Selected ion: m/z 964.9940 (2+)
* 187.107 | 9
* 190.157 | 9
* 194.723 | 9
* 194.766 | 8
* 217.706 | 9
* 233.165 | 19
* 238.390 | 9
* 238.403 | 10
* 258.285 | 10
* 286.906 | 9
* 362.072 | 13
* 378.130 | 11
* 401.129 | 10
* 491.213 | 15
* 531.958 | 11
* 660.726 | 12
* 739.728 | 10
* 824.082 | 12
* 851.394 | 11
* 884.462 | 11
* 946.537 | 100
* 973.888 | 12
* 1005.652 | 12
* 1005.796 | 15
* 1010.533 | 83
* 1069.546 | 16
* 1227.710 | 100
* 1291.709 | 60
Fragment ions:
- 1010.533: y8
- 1291.709: y11
- 491.213: b4
- 946.537: y8-CH4SO
- 1227.710: y11-CH4SO
- 233.165: a2
- 378.130: int. DDF
Best match: FLDDFPAIPM[Oxidation]ILTYTR, 0.60

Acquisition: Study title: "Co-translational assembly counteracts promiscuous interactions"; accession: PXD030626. Taxon: Saccharomyces cerevisiae. Recorded for this sample: material: affinity pull-down eluate. Digested with trypsin. The mass spectrometer used for acquisition was Orbitrap Fusion Lumos. The peak lists were processed by MaxQuant, which moves fragments of known charge to their 1+ m/z.